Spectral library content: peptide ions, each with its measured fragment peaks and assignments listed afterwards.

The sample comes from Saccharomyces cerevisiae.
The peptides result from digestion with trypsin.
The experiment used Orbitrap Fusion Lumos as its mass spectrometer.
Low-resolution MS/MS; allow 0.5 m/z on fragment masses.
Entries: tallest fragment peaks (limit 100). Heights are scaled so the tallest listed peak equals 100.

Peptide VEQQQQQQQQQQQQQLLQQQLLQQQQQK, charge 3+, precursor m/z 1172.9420
129.0, 15
146.0, 21
147.1, 16
225.1, 12
239.1, 48
240.1, 79
241.1, 9
256.0, 10
257.1, 100 [y2-H2O]
258.1, 29
340.2, 9 [b3-NH3]
350.1, 9
351.1, 24
353.1, 11
357.3, 12 [b3]
367.2, 27
368.2, 95
369.2, 13
370.2, 25
385.3, 46 [y3-H2O]
386.2, 32
403.2, 14 [y3]
463.0, 9
466.4, 17
467.3, 9
479.2, 26
480.2, 17
481.3, 12
483.3, 17
484.3, 11
485.3, 19 [b4]
495.3, 25
496.2, 53
498.1, 14
513.3, 36 [y4-H2O]
514.2, 33
531.3, 15 [y4]
576.4, 9
591.4, 9
594.5, 17
596.3, 13 [b5-NH3]
607.3, 12
609.2, 15
610.2, 11
611.3, 20
613.3, 21 [b5]
623.4, 12
624.3, 59
625.1, 12
626.3, 10
641.4, 26
642.3, 28 [y5-NH3]
643.1, 9
659.4, 42 [y5]
707.5, 9
722.4, 24
723.4, 11
735.4, 13
741.3, 17 [b6]
752.3, 23
753.3, 10
761.9, 9
769.4, 25 [y6-H2O]
770.3, 18
771.3, 22
781.3, 12
787.3, 30 [y6]
788.3, 16 [y6 isotope]
826.1, 11
835.5, 10
850.4, 15
851.6, 12
852.6, 23
861.5, 9
865.5, 10
867.7, 10
869.3, 20 [b7]
879.3, 11
880.5, 9
883.7, 17 [b14++]
897.3, 15
900.5, 34 [y7]
901.5, 23 [y7 isotope]
962.5, 9
997.5, 12 [b8]
1008.4, 13
1013.6, 15 [y8]
1014.7, 17
1108.6, 11
1124.6, 18 [b18++ or y9-NH3]
1125.6, 14
1141.6, 10 [y9]
1142.7, 16
1235.5, 12 [b10-H2O]
1252.8, 12
1253.7, 16 [b10]
1270.8, 13
1381.1, 11
1397.7, 12 [y11]
1398.7, 9 [y11 isotope]
Certainty: 0.99

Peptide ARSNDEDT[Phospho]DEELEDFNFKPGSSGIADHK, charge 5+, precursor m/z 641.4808
120.2, 25 [immonium F]
129.1, 93 [y1-H2O]
130.2, 27
136.0, 25
147.1, 51 [y1]
155.1, 20
171.2, 25
185.1, 22
197.2, 20
199.0, 49
207.2, 20
215.1, 37 [b4++]
216.2, 31
227.0, 20
228.0, 25
234.2, 25
235.2, 23
243.1, 25
244.2, 23
245.1, 41
262.1, 28
266.2, 26
276.3, 21
284.2, 65 [y2]
315.1, 23
325.1, 20
342.2, 21
353.2, 27
356.2, 24
368.3, 20
381.2, 28 [y3-H2O]
402.2, 29
425.1, 22
429.0, 27
447.1, 24
448.1, 22
451.2, 21
457.5, 31
458.3, 28
462.9, 28
470.4, 44 [y4]
471.4, 28
472.7, 20
473.4, 24
476.4, 26
477.4, 21
484.5, 49
485.5, 38
493.9, 41 [b9-H3PO4++]
495.0, 22
497.4, 20
511.4, 22
526.0, 28
535.2, 29
537.3, 26
539.9, 24
543.0, 24
544.3, 100 [b5]
549.2, 25
554.4, 32
556.4, 34
558.2, 27 [b10-H3PO4++]
560.4, 27
572.2, 33
576.1, 30
591.0, 27
591.9, 25
593.0, 21
598.1, 27
606.1, 22
614.1, 23
622.3, 23
623.2, 57
624.2, 25
625.1, 33
627.3, 21
633.4, 24
645.5, 28
647.3, 22
661.4, 26
671.0, 24
673.4, 29 [b6]
679.7, 29
684.7, 31
685.4, 40
725.2, 20
727.3, 25 [y7]
763.0, 26
783.4, 31
788.4, 30 [b7]
789.3, 35
814.4, 24 [y8]
861.6, 25
866.2, 20
875.2, 26 [y16++ or b15-H3PO4++]
924.3, 27 [b15++]
968.5, 93 [y10]
969.5, 52 [y10 isotope]
986.4, 23 [b9-H3PO4]
1244.5, 20 [b11-H3PO4]
Certainty: 0.98

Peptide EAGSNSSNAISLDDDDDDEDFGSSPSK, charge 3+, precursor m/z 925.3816
129.1, 76 [y1-H2O]
130.1, 52
147.1, 33 [y1]
171.2, 44
173.1, 55 [a2]
185.1, 61
197.1, 26
199.1, 51
226.3, 60
234.2, 53 [y2]
244.1, 100
245.3, 44
268.5, 27
271.9, 35
283.0, 30
316.1, 28
331.3, 50 [y3]
346.2, 34
357.2, 52
364.9, 39
418.2, 31 [y4]
427.2, 34
430.1, 30
441.4, 35
461.1, 26
468.2, 29
471.3, 30
492.1, 37
501.1, 29
522.1, 32
526.2, 26
528.2, 39
534.9, 42
538.1, 26
539.3, 37
562.2, 88 [y6]
586.3, 45
601.2, 27
608.0, 28
609.1, 29
618.2, 31
630.3, 29
633.5, 26
636.1, 40
641.8, 29
649.5, 46
656.9, 50
677.6, 29
681.4, 44 [b14++]
689.5, 38
690.6, 30
693.5, 30
695.2, 33
696.3, 32
698.1, 36
709.0, 44
719.1, 51
723.0, 38
750.6, 26
761.3, 29
776.3, 34
792.4, 28
800.8, 35
805.1, 37
809.6, 31
818.4, 31 [b9]
820.4, 29
827.0, 89
829.2, 27
837.9, 34
843.6, 30
845.0, 26 [b17-H2O++]
849.4, 29
854.9, 64
856.1, 38
919.3, 28
932.6, 31
936.5, 35
945.4, 27
952.2, 26
953.3, 34 [y9]
969.7, 47
974.4, 26
977.9, 74
985.5, 26
1001.1, 45
1008.6, 39
1014.2, 26 [y19++]
1018.1, 29
1019.1, 30
1027.4, 42
1040.6, 33
1065.9, 33
1090.7, 28
1103.8, 37
1111.4, 27
1142.7, 26
1149.1, 32
1171.5, 28
1232.4, 27
Certainty: 0.99